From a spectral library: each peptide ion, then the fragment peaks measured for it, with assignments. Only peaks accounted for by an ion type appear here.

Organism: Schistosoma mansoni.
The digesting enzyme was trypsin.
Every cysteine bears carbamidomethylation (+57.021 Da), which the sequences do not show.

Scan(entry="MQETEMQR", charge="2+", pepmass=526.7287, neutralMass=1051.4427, mass_to_charge=np.array([921.41, 904.38, 793.35, 775.34, 664.31, 563.26, 434.22, 417.19, 303.18, 286.15, 260.11, 243.08, 175.12, 112.09, 104.05, 102.06, 101.07, 84.05, 74.06]), rel=np.array([12, 22, 100, 13, 41, 8, 19, 2, 3, 5, 18, 10, 12, 2, 82, 3, 7, 8, 10]), annotation=["y7", "y7-NH3", "y6", "y6-H2O", "y5", "y4", "y3", "y3-NH3", "y2", "y2-NH3", "b2", "b2-NH3", "y1", "imm. R-NH3", "imm. M", "imm. E", "imm. Q", "imm. E-H2O", "imm. T"])
Probability correct: 99%

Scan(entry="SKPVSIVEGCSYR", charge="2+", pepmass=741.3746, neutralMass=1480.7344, mass_to_charge=np.array([1266.61, 1169.56, 1070.49, 1053.46, 983.46, 870.38, 771.31, 753.30, 642.27, 585.24, 397.24, 284.16, 266.15, 216.13, 201.12, 198.12, 197.13, 175.12, 169.13, 102.06]), rel=np.array([83, 18, 100, 2, 20, 49, 22, 2, 24, 1, 5, 15, 4, 8, 2, 3, 14, 3, 26, 3]), annotation=["y11", "y10", "y9", "y9-NH3", "y8", "y7", "y6", "y6-H2O", "y5", "y4", "PVSI internal", "PVS internal", "PVS-H2O internal", "b2", "SI internal", "b2-H2O", "PV internal", "y1", "PV-CO internal", "imm. E"])
Probability correct: 99%